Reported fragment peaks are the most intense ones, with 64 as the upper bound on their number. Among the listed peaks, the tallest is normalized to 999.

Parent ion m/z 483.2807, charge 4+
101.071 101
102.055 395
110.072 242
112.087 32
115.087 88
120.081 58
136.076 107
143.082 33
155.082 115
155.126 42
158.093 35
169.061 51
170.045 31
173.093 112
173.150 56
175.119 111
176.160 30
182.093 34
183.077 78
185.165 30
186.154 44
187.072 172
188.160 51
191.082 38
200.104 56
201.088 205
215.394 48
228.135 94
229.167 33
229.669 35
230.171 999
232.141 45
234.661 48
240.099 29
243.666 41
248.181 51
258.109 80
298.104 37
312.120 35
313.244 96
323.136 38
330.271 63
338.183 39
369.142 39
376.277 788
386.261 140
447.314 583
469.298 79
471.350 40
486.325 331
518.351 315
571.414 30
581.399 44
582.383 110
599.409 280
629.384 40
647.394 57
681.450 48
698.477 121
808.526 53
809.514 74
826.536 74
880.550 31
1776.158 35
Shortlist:
  QK(+229.16)IVQAEGEAEAAK(+229.16)	0.99
Modified residues: a TMT 6/10/11-plex tag on K2 and a TMT 6/10/11-plex tag on K14 | Elemental formula: C78[13C]8H146N20[15N]2O27 | Organism: Homo sapiens | Precursor neutral mass: 1929.094 Da | Stretches of unproven order: Q1-K2, A6-A10
What each peak is:
376.277: y_1
447.314: y_2
518.351: y_3
647.394: y_4
486.325: b_2
243.666: b_2 2+
599.409: b_3
698.477: b_4
826.536: b_5
629.384: y_4-H2O
469.298: b_2-NH3
234.661: b_2-H2O 2+
581.399: b_3-H2O
582.383: b_3-NH3
681.450: b_4-NH3
808.526: b_5-H2O
809.514: b_5-NH3
880.550: b_6-NH3
101.071: a_1
571.414: a_3
115.087: internal-AA-CO
143.082: internal-AA
169.061: internal-EG-H2O
173.093: internal-AE-CO
183.077: internal-AE-H2O
187.072: internal-EG
200.104: internal-QA
201.088: internal-AE
228.135: internal-VQ
240.099: internal-AEG-H2O
258.109: internal-AEG
471.350: internal-K(+229.16)I
102.055: imm E
230.171: intact tag

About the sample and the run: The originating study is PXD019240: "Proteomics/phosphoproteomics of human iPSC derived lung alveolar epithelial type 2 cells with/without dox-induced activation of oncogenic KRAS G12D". Organism of origin: Homo sapiens. The sample: strain: iPSC line with NKX2-1 GFP and SFTPC tdTomato reporters; material: iPSC-derived alveolar epithelial type 2 cells; genotype: doxycycline-inducible KRAS G12D in AAVS1; extract: whole proteome; tmt mix: doxycycline vs vehicle. Digestion protease: trypsin. The mass spectrometer used for acquisition was Q Exactive HF-X. Where isotope peaks gave a fragment's charge, it was converted to its singly charged m/z.